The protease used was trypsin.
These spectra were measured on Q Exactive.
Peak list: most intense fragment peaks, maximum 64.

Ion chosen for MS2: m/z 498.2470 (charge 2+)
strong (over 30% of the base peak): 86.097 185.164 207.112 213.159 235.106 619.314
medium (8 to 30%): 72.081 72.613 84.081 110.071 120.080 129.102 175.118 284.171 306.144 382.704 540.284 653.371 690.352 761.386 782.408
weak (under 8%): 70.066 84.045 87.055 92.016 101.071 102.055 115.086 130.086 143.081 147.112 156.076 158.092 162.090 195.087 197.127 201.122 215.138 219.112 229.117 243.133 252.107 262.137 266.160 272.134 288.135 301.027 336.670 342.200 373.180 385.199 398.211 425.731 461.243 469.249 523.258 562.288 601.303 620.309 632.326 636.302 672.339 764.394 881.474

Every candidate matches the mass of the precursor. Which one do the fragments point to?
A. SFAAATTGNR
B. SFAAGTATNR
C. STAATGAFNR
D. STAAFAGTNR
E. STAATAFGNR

B, namely SFAAGTATNR. Count of matched b and y ions: 6 for A, 8 for B, 1 for C, 1 for D and 1 for E.

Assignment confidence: 99%
Assigned peaks:
87.06	imm(N)
115.09	AA-CO internal
120.08	imm(F)
143.08	AA internal
158.09	y1-NH3
175.12	y1
207.11	a2
219.11	FA internal
235.11	b2
272.13	y2-NH3
288.14	b3-H2O
306.14	b3
336.67	y7-H2O++
373.18	y3-NH3
461.24	y4
562.29	y5
601.30	y6-H2O
619.31	y6
672.34	y7-H2O
690.35	y7
761.39	y8